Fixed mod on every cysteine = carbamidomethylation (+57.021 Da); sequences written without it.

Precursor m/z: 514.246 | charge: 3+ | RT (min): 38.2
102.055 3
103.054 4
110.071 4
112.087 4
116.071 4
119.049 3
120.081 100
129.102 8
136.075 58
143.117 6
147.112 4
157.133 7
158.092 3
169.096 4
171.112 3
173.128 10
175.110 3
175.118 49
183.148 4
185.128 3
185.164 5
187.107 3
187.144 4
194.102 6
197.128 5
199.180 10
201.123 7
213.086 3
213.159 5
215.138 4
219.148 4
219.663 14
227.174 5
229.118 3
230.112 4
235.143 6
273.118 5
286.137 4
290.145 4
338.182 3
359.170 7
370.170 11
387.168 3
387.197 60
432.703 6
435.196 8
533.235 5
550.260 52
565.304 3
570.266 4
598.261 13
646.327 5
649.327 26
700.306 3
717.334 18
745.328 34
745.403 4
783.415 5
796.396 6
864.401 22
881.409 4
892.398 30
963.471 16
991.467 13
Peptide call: YRDYFFVYPDR (very high)
Mods: none
Formula: C75H97N17O19
Intensity explained: 74%
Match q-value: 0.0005
Annotated peaks:
120.081	immonium F
387.197	y3
136.075	immonium Y
550.260	y4
175.118	y1
745.328	b5
892.398	b6
649.327	y5
864.401	a6
717.334	a5
963.471	a7
598.261	b4
991.467	b7
370.170	y3-NH3
435.196	b3
796.396	y6
194.102	y3 2+
533.235	y4-NH3
273.118	y2-NH3
290.145	y2
570.266	a4
112.087	immonium R-NH3
213.086	int(PD)
158.092	y1-NH3

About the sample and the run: Conditions of this sample: organism: Homo sapiens; material: ancient dental calculus; protein fraction: insoluble (GuHCl). The digestion used trypsin.